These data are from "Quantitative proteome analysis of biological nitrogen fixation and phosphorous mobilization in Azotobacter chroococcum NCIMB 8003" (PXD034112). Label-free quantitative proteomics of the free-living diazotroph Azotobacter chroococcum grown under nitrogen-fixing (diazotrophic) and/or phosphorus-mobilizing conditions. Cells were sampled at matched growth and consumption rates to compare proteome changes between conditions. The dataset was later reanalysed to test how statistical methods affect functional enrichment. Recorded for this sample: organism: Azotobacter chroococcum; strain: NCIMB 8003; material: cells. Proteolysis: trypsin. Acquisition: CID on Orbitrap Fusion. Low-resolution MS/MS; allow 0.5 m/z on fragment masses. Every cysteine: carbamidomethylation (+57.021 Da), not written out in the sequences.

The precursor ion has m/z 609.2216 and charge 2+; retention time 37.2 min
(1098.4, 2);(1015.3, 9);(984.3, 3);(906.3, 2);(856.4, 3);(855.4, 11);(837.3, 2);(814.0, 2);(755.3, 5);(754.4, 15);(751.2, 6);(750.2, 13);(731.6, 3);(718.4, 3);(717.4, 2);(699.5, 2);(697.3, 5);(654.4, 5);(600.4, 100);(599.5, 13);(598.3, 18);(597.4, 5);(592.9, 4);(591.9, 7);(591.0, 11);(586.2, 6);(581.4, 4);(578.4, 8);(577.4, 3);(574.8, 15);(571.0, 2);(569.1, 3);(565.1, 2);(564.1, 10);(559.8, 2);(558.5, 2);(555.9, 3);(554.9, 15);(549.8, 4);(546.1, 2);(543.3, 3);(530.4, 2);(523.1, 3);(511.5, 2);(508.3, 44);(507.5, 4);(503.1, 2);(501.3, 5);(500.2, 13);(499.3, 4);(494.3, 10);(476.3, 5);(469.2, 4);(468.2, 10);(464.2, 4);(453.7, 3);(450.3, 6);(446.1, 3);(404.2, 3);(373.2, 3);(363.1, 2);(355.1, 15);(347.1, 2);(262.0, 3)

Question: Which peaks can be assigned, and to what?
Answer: 347.1 = b(3); 363.1 = y(3)-H2O; 404.2 = b(4); 450.3 = y(4)-H2O; 468.2 = y(4); 469.2 = y(4) M+1; 546.1 = b(5)-H2O; 564.1 = b(5); 565.1 = b(5) M+1; 600.4 = parent-H2O^2; 654.4 = y(6); 750.2 = b(7); 751.2 = b(7) M+1; 837.3 = b(8); 984.3 = b(9); 1098.4 = b(10)

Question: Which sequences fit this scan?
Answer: GECGCGESFNT
Match confidence: 0.99

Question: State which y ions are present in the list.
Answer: y4 and y6.

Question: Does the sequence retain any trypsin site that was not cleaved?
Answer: No site was missed.

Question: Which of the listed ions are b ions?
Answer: b3, b4, b5, b7, b8, b9 and b10.

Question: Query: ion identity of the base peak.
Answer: At m/z 600.4 the ion is parent-H2O^2, which denotes the whole peptide after loss of water.